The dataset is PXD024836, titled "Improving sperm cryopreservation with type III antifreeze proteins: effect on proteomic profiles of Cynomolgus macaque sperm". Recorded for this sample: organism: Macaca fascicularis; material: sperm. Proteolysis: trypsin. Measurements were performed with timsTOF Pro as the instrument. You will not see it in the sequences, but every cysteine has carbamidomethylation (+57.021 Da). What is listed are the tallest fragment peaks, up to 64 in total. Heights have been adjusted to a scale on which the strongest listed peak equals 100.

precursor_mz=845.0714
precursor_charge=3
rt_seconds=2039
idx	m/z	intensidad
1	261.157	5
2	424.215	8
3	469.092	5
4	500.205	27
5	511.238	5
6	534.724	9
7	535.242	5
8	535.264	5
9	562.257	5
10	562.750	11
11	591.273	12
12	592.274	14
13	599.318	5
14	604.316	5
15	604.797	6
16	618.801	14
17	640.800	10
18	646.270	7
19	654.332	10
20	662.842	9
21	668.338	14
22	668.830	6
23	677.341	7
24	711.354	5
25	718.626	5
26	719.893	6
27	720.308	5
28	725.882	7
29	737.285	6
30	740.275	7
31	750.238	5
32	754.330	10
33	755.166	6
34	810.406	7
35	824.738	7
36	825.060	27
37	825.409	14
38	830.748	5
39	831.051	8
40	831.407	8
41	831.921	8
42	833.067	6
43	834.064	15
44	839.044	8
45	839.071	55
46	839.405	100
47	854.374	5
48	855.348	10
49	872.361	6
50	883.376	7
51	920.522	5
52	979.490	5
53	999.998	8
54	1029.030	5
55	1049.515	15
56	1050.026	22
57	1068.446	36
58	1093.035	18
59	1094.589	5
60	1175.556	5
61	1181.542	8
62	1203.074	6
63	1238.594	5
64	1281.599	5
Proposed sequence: QGYSVEAHPK[Carbamyl]IVLGQEQDSYGGK
How sure: more likely than not, 75%
Alternatives: none
Annotation:
261.157	y(3)
424.215	y(4)
511.238	y(5)
534.724	y(10)(2+)
535.242	b(5)
562.257	b(10)-17(2+)
591.273	y(11)(2+)
618.801	b(11)-17(2+)
640.800	y(12)(2+)
646.270	b(6)-18
668.338	b(12)-17(2+)
754.330	y(7)
831.407	y(15)(2+)
839.071	prec-18(3+)
839.405	prec-17(3+)
854.374	b(8)-18
855.348	b(8)-17
883.376	y(8)
999.998	y(18)(2+)
1049.515	y(19)(2+)
1068.446	y(10)
1093.035	y(20)(2+)
1181.542	y(11)
1203.074	y(22)(2+)